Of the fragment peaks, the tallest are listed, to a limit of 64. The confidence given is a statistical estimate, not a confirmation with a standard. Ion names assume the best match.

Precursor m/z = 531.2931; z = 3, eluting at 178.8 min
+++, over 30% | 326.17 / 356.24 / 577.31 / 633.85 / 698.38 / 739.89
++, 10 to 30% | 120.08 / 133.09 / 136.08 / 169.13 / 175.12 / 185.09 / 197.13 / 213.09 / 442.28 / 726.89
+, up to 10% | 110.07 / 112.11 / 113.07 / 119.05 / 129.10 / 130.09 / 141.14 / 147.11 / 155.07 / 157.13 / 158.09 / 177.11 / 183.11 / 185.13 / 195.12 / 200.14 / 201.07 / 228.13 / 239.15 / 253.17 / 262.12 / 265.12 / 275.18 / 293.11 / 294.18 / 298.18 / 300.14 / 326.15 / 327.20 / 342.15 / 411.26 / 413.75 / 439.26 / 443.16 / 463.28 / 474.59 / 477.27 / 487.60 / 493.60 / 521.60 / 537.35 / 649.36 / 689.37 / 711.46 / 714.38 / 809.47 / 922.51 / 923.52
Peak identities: 175.12 -> y1, 442.28 -> y4, 711.46 -> y6, 356.24 -> y6^2+, 413.75 -> y7^2+, 463.28 -> y8^2+, 577.31 -> y9^2+, 633.85 -> y10^2+, 698.38 -> y11^2+, 726.89 -> y12^2+, 197.13 -> b2, 326.17 -> b3, 439.26 -> b4, 158.09 -> y1-NH3, 809.47 -> y7-NH3, 689.37 -> y11-H2O^2+, 112.11 -> a1, 169.13 -> a2, 298.18 -> a3, 411.26 -> a4, 342.15 -> internal LC(nem), 443.16 -> internal C(nem)VD
Rank 1: (+26)-LGELC(nem)VDLRPAVR (75%) or none of these (25%)

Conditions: Source organism: Drosophila melanogaster. Conditions of this sample: strain: S2R+; material: cells; genotype: control knockdown (lacZ dsRNA). Enzyme: trypsin. For these measurements the instrument was Q Exactive Plus and fragmentation was done by HCD.